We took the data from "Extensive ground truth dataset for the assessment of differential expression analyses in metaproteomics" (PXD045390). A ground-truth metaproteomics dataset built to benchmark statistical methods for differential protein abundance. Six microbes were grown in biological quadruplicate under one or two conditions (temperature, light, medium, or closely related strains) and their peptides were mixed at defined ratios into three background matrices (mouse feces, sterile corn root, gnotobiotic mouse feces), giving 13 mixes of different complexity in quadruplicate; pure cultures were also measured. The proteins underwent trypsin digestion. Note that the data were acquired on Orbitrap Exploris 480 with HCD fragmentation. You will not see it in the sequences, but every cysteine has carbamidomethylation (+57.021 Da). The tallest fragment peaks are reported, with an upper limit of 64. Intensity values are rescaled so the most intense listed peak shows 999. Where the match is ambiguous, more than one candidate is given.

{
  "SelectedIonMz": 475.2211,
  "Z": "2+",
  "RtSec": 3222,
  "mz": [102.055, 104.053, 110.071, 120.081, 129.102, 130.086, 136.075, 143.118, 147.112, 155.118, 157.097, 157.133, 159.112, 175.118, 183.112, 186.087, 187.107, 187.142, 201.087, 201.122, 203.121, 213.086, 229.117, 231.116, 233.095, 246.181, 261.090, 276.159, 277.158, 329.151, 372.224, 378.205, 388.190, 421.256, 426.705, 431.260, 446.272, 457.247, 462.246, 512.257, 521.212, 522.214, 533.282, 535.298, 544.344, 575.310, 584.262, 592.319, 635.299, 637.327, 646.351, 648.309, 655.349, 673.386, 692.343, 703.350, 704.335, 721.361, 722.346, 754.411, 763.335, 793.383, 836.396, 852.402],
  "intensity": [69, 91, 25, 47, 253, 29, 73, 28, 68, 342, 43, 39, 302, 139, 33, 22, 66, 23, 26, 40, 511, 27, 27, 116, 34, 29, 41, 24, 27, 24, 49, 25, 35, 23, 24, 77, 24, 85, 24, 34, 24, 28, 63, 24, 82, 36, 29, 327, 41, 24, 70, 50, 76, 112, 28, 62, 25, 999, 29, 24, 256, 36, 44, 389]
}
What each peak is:
159.11	a2
175.12	y1
187.11	b2
462.25	y3
533.28	y4
648.31	y5
763.34	y6
Possible identities:
1. SVDDAWTR	almost certain
Formula: C40H60N12O15 | Neutral mass: 948.428 Da